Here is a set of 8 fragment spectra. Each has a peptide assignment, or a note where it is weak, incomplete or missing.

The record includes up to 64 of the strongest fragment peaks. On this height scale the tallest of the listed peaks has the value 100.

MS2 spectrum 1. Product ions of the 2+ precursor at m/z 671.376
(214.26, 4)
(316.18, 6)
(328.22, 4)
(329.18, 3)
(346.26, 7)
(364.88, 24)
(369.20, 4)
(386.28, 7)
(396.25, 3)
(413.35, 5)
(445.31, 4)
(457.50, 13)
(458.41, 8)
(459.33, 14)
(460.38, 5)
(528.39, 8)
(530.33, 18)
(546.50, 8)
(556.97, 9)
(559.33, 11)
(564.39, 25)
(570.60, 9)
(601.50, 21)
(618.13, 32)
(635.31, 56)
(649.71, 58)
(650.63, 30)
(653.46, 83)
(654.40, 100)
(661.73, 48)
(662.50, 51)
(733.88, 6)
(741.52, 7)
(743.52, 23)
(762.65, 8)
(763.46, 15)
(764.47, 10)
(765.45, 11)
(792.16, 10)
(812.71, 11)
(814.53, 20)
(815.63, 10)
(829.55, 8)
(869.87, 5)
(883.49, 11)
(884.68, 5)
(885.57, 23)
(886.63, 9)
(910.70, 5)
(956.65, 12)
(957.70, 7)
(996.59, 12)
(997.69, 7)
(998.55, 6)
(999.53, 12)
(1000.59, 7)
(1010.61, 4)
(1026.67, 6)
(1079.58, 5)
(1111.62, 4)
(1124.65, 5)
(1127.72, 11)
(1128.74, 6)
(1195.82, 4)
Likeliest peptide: VDK[+43.0058]AAAAAAALQAK - 70%; else [+43.0058]-VDKAAAAAAALQAK - 15%
Protein match: Large ribosomal subunit protein uL4 (RPL4, P36578); Position in protein: 351-364; Neutral mass: 1340.737 Da
Peak labels for the first candidate:
y3-H2O: 328.22
y3: 346.26
b3-NH3: 369.20
b3: 386.28
y4: 459.33
y4 iso1: 460.38
b5: 528.39
y5: 530.33
y12 2+: 564.39
y6: 601.50
b7-NH3: 653.46
precursor-H2O 2+: 662.50
b8: 741.52
y8: 743.52
y9: 814.53
y9 iso1: 815.63
b10: 883.49
b10 iso1: 884.68
y10: 885.57
y10 iso1: 886.63
y11: 956.65
y11 iso1: 957.70
b11: 996.59
b11 iso1: 997.69
b12: 1124.65
y12: 1127.72
y12 iso1: 1128.74
b13: 1195.82

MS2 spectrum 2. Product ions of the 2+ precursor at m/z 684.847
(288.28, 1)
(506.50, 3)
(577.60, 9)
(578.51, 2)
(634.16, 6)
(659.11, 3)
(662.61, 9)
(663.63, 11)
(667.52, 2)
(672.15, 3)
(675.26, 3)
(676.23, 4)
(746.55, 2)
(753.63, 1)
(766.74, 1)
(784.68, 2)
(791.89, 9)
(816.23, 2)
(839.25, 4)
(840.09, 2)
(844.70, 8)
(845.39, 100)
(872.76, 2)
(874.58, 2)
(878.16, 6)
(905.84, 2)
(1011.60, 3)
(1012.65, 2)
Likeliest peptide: [+43.0058]-GSAVHQLSEELR - 30%
Neutral mass: 1367.679 Da
Peak labels:
y2: 288.28
y8 2+: 506.50
y7: 874.58
y8: 1011.60
y8 iso1: 1012.65

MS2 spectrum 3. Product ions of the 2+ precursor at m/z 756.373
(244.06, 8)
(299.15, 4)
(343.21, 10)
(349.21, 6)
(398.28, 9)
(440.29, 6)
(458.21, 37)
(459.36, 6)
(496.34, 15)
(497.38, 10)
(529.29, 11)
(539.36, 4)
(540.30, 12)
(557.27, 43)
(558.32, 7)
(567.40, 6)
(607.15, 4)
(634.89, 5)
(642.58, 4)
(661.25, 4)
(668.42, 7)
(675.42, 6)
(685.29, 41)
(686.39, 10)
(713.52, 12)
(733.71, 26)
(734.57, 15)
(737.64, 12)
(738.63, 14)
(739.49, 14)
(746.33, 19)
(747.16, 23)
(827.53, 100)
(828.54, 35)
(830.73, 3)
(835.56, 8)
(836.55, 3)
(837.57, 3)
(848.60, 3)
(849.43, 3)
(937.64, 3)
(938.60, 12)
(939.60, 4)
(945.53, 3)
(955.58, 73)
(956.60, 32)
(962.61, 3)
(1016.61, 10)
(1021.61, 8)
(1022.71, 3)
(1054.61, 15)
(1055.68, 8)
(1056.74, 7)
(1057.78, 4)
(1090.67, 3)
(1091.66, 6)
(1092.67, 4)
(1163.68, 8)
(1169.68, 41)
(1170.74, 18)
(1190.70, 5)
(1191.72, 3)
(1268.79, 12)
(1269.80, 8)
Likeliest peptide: [+57.0215]-ADVDVQPYAFTTK - 70%
Neutral mass: 1510.731 Da
Peak labels:
b2: 244.06
b3: 343.21
y3: 349.21
b4-H2O: 440.29
b4: 458.21
b4 iso1: 459.36
y4: 496.34
a5: 529.29
b5-H2O: 539.36
b5-NH3: 540.30
b5: 557.27
b5 iso1: 558.32
y5: 567.40
y11 2+: 634.89
b6-NH3: 668.42
b6: 685.29
b6 iso1: 686.39
y6-NH3: 713.52
y7: 827.53
y7 iso1: 828.54
y8-H2O: 937.64
y8-NH3: 938.60
y8-NH3 iso1: 939.60
b8: 945.53
y8: 955.58
y8 iso1: 956.60
b9: 1016.61
y9: 1054.61
y9 iso1: 1055.68
b10: 1163.68
y10: 1169.68
y10 iso1: 1170.74
y11: 1268.79
y11 iso1: 1269.80

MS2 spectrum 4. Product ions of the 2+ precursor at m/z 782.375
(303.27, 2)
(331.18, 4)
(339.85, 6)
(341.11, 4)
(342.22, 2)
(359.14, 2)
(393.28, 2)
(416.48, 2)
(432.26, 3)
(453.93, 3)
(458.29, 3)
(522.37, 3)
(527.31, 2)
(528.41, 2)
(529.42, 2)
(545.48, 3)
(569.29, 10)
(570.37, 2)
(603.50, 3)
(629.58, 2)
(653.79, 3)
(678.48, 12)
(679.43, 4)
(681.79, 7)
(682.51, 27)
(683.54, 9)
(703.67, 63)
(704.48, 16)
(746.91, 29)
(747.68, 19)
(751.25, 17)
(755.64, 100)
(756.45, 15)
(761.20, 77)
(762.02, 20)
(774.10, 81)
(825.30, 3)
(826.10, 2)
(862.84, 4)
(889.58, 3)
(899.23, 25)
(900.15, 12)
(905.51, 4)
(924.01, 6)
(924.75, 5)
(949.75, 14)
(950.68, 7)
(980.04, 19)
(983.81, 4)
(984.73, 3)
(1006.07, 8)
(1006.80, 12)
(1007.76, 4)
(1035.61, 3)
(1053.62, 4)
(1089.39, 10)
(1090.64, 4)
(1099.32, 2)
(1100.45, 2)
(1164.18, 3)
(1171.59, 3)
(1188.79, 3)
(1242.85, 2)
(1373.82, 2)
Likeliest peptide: [+43.0058]-DSIVAELDREMSR - 85%
Cleavages seen: 8 of 12; Protein match: Coatomer subunit epsilon (COPE, O14579); Position in protein: 98-110; Neutral mass: 1562.735 Da
Peak labels:
a3: 331.18
b3-H2O: 341.11
b3: 359.14
y3: 393.28
y7 2+: 453.93
b4: 458.29
y4: 522.37
y10 2+: 603.50
y5: 678.48
y5 iso1: 679.43
y12 2+: 703.67
y8: 1035.61
y9-NH3: 1089.39
b10: 1171.59

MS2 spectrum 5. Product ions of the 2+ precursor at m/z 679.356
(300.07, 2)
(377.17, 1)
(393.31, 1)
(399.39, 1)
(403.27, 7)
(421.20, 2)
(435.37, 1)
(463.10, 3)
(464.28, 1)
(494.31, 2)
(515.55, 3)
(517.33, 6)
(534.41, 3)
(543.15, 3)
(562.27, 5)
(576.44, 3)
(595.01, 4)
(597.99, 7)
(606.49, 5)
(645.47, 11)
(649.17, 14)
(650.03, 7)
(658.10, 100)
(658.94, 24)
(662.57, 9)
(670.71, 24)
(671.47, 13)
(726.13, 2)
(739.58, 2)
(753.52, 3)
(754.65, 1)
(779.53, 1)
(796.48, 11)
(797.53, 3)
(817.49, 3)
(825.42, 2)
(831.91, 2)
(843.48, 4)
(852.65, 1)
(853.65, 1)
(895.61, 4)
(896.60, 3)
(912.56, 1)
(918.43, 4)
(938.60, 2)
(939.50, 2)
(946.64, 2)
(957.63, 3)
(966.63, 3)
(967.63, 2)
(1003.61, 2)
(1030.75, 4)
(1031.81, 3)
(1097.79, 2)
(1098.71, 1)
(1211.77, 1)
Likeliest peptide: YPMAVGLNK[+43.0058]GHK - 65%; else YPMAVGLNKGHK[+43.0058] - 10%
Neutral mass: 1356.697 Da
Peak labels for the first candidate:
b4: 463.10
b4 iso1: 464.28
a5: 534.41
b5: 562.27
precursor-H2O 2+: 670.71
y7: 796.48
y7 iso1: 797.53
y8: 895.61
y8 iso1: 896.60
y9: 966.63
y9 iso1: 967.63

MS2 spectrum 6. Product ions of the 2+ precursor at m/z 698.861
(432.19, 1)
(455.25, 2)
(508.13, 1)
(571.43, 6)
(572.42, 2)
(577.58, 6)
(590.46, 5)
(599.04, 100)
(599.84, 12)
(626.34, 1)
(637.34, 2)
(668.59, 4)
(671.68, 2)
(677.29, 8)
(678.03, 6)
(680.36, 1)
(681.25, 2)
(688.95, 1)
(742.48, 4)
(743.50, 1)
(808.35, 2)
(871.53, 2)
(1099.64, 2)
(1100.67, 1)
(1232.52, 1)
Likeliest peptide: EAPPMEK[+43.0058]PEVVK - 40%
Neutral mass: 1395.707 Da
Peak labels:
y5: 571.43
y5 iso1: 572.42
y10 2+: 599.04
b6-H2O: 637.34
y6: 742.48
y6 iso1: 743.50
b7-H2O: 808.35
y7: 871.53

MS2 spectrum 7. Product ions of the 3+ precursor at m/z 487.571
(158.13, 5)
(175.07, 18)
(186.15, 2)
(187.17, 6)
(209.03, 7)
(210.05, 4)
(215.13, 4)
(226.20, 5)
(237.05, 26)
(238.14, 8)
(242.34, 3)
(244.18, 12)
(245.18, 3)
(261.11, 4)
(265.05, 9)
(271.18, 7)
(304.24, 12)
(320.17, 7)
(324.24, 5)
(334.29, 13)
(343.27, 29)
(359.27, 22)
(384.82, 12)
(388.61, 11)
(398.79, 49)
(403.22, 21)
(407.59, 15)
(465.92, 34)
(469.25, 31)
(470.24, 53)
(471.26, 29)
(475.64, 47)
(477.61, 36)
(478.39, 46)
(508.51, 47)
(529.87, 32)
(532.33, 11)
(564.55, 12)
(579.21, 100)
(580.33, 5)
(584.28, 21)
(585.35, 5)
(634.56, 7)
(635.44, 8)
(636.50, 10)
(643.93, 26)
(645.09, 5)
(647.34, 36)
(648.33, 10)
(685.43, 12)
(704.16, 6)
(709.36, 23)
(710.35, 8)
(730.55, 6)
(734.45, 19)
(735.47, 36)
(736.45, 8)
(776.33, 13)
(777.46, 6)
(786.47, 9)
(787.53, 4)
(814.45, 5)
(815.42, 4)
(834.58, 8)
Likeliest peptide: [+57.0215]-RAGELTEDEVER - 70%; else RAGE[+57.0215]LTEDEVER - 5%
Neutral mass: 1459.691 Da
Peak labels for the first candidate:
y1-NH3: 158.13
y1: 175.07
a1: 186.15
y2: 304.24
b6-H2O 2+: 334.29
b6 2+: 343.27
y6 2+: 388.61
b7-H2O 2+: 398.79
y3: 403.22
b7 2+: 407.59
b9 2+: 529.87
y4: 532.33
b10 2+: 579.21
b5: 584.28
b5 iso1: 585.35
b11 2+: 643.93
y5: 647.34
y5 iso1: 648.33
b6: 685.43
y6: 776.33
y6 iso1: 777.46
b7: 814.45
b7 iso1: 815.42

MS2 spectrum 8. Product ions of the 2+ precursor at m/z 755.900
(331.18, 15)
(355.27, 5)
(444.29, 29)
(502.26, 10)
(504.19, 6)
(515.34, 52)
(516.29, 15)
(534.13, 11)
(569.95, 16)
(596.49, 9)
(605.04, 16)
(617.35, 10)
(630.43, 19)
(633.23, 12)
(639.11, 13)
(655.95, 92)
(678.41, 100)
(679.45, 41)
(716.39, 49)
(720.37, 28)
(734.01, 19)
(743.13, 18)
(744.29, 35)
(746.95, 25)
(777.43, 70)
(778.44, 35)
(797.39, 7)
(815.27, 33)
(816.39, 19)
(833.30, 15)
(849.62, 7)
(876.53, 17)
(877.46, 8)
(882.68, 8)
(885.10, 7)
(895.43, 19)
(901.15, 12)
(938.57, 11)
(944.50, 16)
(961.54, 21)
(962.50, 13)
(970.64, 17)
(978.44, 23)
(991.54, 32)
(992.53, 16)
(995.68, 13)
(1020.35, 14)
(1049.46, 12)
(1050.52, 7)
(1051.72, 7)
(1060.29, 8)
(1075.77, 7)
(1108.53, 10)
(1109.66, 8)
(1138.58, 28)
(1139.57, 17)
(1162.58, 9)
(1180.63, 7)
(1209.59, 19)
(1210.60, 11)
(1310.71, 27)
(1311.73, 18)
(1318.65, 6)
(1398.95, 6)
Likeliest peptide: TVTAM[+15.9949]DVVYALK[+27.9949]R - 90%
Cleavages seen: 10 of 12; Neutral mass: 1509.785 Da
Peak labels:
y2: 331.18
b4-H2O: 355.27
y3: 444.29
b5-H2O: 502.26
y4: 515.34
y4 iso1: 516.29
y9 2+: 569.95
b6-H2O: 617.35
y11 2+: 655.95
y5: 678.41
y5 iso1: 679.45
b7-H2O: 716.39
precursor-H2O 2+: 746.95
y6: 777.43
y6 iso1: 778.44
b8: 833.30
y7: 876.53
y7 iso1: 877.46
b9-H2O: 978.44
y8: 991.54
y8 iso1: 992.53
b10-H2O: 1049.46
y9: 1138.58
y9 iso1: 1139.57
b11-H2O: 1162.58
b11: 1180.63
y10: 1209.59
y10 iso1: 1210.60
y11: 1310.71
y11 iso1: 1311.73
b12-H2O: 1318.65

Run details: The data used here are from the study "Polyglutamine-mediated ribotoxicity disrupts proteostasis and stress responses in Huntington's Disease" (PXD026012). Species in the dataset: Homo sapiens and Mus musculus. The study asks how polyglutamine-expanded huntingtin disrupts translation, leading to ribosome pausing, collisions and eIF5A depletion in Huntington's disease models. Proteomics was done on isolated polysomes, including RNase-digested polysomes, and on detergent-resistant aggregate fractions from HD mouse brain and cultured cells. For digestion, trypsin was used. Fragment m/z values are accurate only to about 0.5.